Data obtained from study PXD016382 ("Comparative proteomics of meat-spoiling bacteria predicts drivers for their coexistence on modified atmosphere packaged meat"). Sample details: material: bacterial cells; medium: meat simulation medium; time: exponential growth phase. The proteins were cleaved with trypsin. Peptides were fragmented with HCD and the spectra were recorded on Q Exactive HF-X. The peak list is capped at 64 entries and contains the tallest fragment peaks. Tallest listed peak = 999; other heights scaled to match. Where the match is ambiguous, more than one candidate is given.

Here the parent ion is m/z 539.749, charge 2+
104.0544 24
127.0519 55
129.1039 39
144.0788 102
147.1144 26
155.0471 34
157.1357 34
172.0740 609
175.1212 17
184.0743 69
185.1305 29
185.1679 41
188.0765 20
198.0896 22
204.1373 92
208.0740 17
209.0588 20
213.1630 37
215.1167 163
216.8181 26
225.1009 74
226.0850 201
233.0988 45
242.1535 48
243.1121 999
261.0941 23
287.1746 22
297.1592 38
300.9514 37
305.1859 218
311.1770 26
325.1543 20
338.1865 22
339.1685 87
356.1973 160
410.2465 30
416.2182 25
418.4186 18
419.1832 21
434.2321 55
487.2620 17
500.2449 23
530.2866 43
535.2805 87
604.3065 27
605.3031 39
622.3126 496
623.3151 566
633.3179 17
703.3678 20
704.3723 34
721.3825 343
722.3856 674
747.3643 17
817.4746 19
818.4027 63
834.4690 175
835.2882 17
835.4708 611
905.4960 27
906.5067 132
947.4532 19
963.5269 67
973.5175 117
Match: MEANNMNVR, probability 0.90
Mods: none; Formula: C41H71N15O15S2; Calculated monoisotopic mass: 1077.4695 Da; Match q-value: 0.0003; Source protein: Protein DltD (dltD, A0AAW9K235); Taxon: Carnobacterium maltaromaticum; Precursor neutral mass: 1077.483 Da
Marked peaks:
| m/z | ion |
|---|---|
| 104.05 | M immonium |
| 175.12 | y1 |
| 233.10 | a2 |
| 261.09 | b2 |
| 633.32 | y5 |
| 747.36 | y6 |
| 818.40 | y7 |
| 947.45 | y8 |
Another precursor seems to contribute: NGALVSTETGK [z=2] - y1 147.11, b2 172.07, y2 204.14, b3 243.11, y3 305.19, b4 356.20, y4 434.23, y5 535.28, y6 622.31, y7 721.38, y8 834.47